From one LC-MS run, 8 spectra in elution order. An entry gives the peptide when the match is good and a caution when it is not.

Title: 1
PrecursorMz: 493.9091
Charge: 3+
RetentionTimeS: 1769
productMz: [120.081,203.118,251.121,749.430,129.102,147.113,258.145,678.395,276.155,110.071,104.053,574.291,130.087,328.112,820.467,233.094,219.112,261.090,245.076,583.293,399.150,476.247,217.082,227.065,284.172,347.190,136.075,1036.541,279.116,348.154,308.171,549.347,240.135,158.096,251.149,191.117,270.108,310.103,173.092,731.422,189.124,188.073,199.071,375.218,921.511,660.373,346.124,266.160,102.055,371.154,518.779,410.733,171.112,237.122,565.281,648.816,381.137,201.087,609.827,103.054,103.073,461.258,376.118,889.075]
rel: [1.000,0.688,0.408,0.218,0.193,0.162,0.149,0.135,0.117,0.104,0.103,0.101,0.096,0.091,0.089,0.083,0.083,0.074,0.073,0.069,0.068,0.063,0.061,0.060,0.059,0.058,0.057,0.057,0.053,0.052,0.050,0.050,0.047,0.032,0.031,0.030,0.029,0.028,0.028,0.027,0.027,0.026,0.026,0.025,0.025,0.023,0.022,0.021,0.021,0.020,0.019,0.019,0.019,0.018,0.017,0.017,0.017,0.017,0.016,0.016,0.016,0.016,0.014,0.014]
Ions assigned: none made
Proposed peptide: no peptide assigned

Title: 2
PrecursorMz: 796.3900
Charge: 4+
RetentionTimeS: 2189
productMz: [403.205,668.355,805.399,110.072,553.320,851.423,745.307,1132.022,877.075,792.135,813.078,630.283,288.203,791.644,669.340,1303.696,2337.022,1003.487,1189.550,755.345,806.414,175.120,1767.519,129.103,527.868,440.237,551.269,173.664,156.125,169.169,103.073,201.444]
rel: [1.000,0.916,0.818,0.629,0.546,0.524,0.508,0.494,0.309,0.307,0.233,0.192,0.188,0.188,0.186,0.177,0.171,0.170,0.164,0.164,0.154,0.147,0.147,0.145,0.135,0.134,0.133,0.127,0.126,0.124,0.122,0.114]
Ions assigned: none made
Proposed peptide: no peptide assigned

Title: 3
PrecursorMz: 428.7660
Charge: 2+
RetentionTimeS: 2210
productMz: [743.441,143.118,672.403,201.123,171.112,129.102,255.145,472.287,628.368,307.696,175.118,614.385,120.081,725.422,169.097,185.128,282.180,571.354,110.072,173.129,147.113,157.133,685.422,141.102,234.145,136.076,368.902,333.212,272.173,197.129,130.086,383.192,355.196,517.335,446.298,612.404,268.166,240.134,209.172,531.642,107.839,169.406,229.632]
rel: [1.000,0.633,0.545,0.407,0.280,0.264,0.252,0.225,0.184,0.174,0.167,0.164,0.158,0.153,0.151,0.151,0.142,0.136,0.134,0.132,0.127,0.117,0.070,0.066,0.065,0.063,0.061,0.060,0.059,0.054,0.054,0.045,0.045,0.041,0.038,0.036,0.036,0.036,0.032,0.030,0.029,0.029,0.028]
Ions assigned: {"y(1)": 147.11, "y(2)": 234.15, "y(3)": 333.21, "y(5)": 517.34, "y(6)": 614.39, "y(6)²⁺": 307.70, "y(1)-H2O": 129.10, "y(1)-NH3": 130.09}
Proposed peptide: KNPLAVSK
Chance of being right: 85%
Competing matches: none
PTMs: none | Matched intensity: 14% | Protein's organism: Homo sapiens | Order not shown by the fragments: K1-N2, L4-A5

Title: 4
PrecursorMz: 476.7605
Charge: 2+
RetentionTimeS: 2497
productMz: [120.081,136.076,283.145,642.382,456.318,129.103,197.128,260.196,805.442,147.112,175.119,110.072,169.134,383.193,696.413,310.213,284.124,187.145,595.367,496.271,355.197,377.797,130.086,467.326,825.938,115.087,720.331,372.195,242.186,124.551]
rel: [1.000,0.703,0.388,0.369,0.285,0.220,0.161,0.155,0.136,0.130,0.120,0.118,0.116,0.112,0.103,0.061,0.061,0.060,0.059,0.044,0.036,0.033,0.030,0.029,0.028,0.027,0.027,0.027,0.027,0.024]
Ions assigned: {"y(1)": 147.11, "y(2)": 260.20, "y(4)": 456.32, "y(6)": 642.38, "y(7)": 805.44, "y(1)-H2O": 129.10, "y(1)-NH3": 130.09, "y(2)-H2O": 242.19, "a(2)": 283.15, "internal PV-CO": 169.13, "internal PV": 197.13, "internal GEP": 284.12, "internal PVI": 310.21, "internal GEPV": 383.19, "imm F": 120.08, "imm Y": 136.08}
Proposed peptide: FYGEPVIK
Chance of being right: 90%
Competing matches: none
PTMs: none | Matched intensity: 84% | Protein's organism: Homo sapiens | Order not shown by the fragments: G3-E4, P5-V6

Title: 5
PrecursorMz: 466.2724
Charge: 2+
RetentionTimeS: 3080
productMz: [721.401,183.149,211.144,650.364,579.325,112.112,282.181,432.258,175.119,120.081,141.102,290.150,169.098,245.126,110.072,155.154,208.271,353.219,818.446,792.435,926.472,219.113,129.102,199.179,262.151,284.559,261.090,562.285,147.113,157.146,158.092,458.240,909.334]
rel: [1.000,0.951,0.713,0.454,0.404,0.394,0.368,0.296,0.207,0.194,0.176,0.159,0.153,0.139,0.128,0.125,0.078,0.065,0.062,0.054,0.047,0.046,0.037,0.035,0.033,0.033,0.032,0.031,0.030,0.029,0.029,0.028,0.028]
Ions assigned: {"y(1)": 175.12, "y(4)": 579.33, "y(5)": 650.36, "y(6)": 721.40, "y(7)": 818.45, "b(2)": 211.14, "b(3)": 282.18, "b(4)": 353.22, "y(1)-NH3": 158.09, "a(2)": 183.15, "internal PA-CO": 141.10, "internal PA": 169.10}
Proposed peptide: LPAAQYIR
Chance of being right: 55%
Competing matches: none

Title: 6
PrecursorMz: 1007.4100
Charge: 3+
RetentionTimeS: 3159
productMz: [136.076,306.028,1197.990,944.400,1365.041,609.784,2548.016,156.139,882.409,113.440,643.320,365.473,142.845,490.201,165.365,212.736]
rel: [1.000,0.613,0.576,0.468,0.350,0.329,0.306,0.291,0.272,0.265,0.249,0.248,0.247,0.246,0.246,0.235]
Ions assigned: {"y(11)²⁺": 609.78, "y(17)²⁺": 944.40, "y(22)²⁺": 1197.99, "y(26)²⁺": 1365.04, "imm Y": 136.08}
Proposed peptide: GAYGGGYGGYDDYGGYNDGYGFGSDRFGR
Chance of being right: 60%
Competing matches: none

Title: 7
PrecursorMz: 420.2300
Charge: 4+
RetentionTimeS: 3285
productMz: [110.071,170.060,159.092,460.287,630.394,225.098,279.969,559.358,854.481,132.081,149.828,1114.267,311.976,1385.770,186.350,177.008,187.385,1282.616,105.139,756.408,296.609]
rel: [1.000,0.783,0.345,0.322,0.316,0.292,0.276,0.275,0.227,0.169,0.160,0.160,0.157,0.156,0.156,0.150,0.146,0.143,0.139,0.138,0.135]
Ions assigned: none made
Proposed peptide: unassigned

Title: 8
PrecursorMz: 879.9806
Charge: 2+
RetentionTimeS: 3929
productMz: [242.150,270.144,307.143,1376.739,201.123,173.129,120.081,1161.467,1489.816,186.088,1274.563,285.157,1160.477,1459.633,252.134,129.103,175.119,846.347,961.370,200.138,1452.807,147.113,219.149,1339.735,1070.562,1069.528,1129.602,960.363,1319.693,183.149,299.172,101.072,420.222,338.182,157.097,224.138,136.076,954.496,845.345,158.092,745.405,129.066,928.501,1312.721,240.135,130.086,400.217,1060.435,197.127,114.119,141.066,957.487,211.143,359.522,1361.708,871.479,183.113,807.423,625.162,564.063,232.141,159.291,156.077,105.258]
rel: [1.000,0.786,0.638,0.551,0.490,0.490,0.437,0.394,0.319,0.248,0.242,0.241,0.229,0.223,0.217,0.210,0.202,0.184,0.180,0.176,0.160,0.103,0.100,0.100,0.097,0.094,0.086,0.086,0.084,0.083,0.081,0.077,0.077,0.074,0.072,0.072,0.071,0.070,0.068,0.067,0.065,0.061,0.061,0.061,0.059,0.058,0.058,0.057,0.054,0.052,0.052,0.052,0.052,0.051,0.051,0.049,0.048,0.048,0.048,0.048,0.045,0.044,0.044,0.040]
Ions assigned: none made
Proposed peptide: unidentified

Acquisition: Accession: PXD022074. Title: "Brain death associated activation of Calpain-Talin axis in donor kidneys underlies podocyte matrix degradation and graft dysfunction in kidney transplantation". organism=Homo sapiens. Sample details: run type: fraction series; material: kidney cortex biopsy, pooled; fraction: gel slice 14. Digest: trypsin. The experiment used Q Exactive HF as its mass spectrometer.